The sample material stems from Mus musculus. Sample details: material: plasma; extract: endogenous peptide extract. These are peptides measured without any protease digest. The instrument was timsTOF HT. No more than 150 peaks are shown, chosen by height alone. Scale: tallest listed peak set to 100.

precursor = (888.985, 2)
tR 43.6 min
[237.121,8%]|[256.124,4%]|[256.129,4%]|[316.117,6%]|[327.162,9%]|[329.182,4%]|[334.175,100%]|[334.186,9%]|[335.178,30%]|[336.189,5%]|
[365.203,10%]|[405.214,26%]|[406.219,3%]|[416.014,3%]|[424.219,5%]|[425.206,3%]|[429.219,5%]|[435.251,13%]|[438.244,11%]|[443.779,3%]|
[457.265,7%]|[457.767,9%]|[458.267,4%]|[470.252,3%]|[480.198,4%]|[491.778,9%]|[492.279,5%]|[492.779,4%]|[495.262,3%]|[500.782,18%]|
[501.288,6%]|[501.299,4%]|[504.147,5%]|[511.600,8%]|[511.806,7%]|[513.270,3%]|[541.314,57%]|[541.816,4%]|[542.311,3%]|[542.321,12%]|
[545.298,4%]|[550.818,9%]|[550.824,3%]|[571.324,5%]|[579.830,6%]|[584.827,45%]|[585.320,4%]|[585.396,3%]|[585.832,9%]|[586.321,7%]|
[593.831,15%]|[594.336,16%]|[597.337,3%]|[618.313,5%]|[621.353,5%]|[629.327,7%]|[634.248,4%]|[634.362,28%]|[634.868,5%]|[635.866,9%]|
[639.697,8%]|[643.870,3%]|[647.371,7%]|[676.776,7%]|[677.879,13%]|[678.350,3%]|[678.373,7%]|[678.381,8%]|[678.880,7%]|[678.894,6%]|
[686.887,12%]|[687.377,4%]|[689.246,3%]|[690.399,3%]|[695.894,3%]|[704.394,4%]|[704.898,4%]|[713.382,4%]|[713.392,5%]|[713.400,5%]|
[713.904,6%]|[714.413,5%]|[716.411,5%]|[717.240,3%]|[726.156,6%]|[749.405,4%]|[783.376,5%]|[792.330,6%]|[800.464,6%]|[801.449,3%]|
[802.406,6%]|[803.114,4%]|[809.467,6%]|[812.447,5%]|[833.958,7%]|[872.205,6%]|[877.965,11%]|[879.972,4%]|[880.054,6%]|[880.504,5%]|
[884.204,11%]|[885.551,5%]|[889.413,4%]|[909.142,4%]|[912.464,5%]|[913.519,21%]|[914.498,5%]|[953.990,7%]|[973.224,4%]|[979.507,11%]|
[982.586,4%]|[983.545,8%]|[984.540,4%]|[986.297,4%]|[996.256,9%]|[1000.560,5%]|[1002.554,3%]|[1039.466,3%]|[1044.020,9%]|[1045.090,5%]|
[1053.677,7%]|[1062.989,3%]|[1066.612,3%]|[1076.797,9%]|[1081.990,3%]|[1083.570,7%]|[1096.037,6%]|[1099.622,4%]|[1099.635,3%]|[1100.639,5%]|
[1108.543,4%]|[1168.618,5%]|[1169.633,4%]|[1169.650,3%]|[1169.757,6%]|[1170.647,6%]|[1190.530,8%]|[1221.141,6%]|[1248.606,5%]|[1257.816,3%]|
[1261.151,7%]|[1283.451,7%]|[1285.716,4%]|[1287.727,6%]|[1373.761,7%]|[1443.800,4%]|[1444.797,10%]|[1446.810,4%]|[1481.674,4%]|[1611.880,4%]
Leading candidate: [Acetyl]-AAPRPPPAISVSVSAPAF, 99%
Calculated mass: 1775.9570 Da
Backbone bonds with an ion: 10 of 17
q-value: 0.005
Protein: Zyxin (Zyx, Q62523)
Precursor neutral mass: 1775.955 Da
Stretches of unproven order: A1-R4, P5-I9
Annotated peaks: 334.175 is y3, 541.314 is b11-H2O^2+, 584.827 is b12-H2O^2+, 335.178 is y3 13C, 634.362 is b13-H2O^2+, 405.214 is y4, 913.519 is b9, 500.782 is b10^2+, 594.336 is b12^2+ 13C, 593.831 is b12^2+, 677.879 is b14-H2O^2+, 686.887 is b14^2+, 438.244 is b4, 491.778 is b10-H2O^2+, 983.545 is b10-NH3, 237.121 is y2, 678.381 is b14-H2O^2+ 13C, 678.880 is b14-H2O^2+ 13C2, 457.265 is b9^2+, 501.288 is b10^2+ 13C, 634.868 is b13-H2O^2+ 13C, 713.392 is b15-H2O^2+, 492.279 is b10-H2O^2+ 13C, 1000.560 is b10, 492.779 is b10-H2O^2+ 13C2, 879.972 is p-H2O^2+, 541.816 is b11-H2O^2+ 13C, 984.540 is b10-NH3 13C, 1285.716 is b13, 256.129 is int SAP, 1611.880 is b17, 1099.622 is b11, 585.320 is b12-NH3^2+, 1443.800 is b15, 678.350 is y7, 1169.650 is b12-NH3, 406.219 is y4 13C